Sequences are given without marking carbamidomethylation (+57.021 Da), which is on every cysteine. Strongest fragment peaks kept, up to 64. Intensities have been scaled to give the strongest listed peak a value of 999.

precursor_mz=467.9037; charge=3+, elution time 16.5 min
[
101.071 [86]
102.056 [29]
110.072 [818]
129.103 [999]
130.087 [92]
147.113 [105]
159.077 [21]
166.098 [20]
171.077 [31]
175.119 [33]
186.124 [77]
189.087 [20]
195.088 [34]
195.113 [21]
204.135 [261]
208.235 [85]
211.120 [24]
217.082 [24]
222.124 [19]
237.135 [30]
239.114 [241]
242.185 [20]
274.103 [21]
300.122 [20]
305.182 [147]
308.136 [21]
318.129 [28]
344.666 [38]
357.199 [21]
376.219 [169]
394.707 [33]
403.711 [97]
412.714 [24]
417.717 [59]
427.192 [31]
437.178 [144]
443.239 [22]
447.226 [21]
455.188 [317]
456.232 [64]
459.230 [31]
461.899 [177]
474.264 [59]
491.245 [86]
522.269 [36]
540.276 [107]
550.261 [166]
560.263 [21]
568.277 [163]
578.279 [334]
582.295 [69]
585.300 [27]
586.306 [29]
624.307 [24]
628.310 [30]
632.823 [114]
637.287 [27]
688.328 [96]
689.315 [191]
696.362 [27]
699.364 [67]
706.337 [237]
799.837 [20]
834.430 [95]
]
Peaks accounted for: 147.113 (y1 +K), 204.135 (y2 +G), 305.182 (y3 +T), 376.219 (y4 +A), 491.245 (y5 +D), 578.279 (y6 +S), 706.337 (y7 +Q), 834.430 (y8 +K), 417.717 (y8++), 474.264 (y9++ +I), 582.295 (y11++ +SE), 632.823 (y12++ +T), 239.114 (b2 +HT), 455.188 (b4 +SE), 568.277 (b5 +I), 696.362 (b6 +K), 412.714 (b7++ +Q), 456.232 (b8++ +S), 628.310 (b12++), 129.103 (y1-H2O), 130.087 (y1-NH3), 186.124 (y2-H2O), 560.263 (y6-H2O), 688.328 (y7-H2O), 689.315 (y7-NH3), 344.666 (y7-H2O++), 624.307 (y12-NH3++), 308.136 (b3-H2O), 437.178 (b4-H2O), 550.261 (b5-H2O), 403.711 (b7-H2O++), 447.226 (b8-H2O++), 211.120 (a2), 427.192 (a4), 540.276 (a5), 461.899 (precursor-H2O+++), 159.077 (int(TG)), 171.077 (int(TS-H2O)), 189.087 (int(TS)), 217.082 (int(SE)), 242.185 (int(IK)), 274.103 (int(SDA)), 318.129 (int(TSE)), 101.071 (Q immonium), 102.056 (E immonium), 110.072 (H immonium)
First choice: HTSEIKQSDATGK 0.99
Mods: none
Elemental formula: C57H96N18O23
Precursor error: -0.2 ppm
Explained intensity: 91%
Cleavages seen: 11 of 12
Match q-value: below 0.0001

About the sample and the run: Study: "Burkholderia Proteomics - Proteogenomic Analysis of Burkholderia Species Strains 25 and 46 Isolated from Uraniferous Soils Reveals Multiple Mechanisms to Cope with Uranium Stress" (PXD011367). Species sampled: Burkholderia sp. H5.7(2011). Sample details: strain: SRS-46; genome: SAMN08567954; material: cells; treatment: untreated (no uranium); dose: 0 µM uranium; time: 1 day; medium: 4 M medium with 0.04% yeast extract. Cleaved with trypsin. Acquired on Q Exactive.